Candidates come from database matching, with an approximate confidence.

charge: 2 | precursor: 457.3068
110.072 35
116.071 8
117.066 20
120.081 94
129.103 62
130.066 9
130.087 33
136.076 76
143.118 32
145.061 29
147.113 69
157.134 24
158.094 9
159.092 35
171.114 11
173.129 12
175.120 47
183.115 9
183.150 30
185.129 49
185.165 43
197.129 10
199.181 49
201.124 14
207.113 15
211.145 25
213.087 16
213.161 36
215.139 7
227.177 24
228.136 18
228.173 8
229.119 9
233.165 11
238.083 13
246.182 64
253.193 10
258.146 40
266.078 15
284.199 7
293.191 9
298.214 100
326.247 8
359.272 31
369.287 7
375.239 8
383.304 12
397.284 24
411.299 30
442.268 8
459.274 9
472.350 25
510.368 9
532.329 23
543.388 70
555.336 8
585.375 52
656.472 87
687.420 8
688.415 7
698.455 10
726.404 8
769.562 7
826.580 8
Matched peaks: a2 at 117.07; y1-H2O at 129.10; y1-NH3 at 130.09; b2 at 145.06; y1 at 147.11; y2-H2O at 228.17; y2 at 246.18; b3 at 258.15; internal GII at 284.20; internal IIA at 298.21; internal IIV at 326.25; internal AIIV at 397.28; internal IIAI at 411.30; b5 at 442.27; y4 at 472.35; y5 at 543.39; y6 at 656.47; y7 at 769.56; y8 at 826.58
Best match: SGIIAIIVK
Match confidence: 0.50
Alternative assignments: SGIIAILVK (prob. 0.50)
Precursor neutral mass: 912.599 Da

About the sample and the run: Cleaved with trypsin. The spectra were recorded with HCD fragmentation.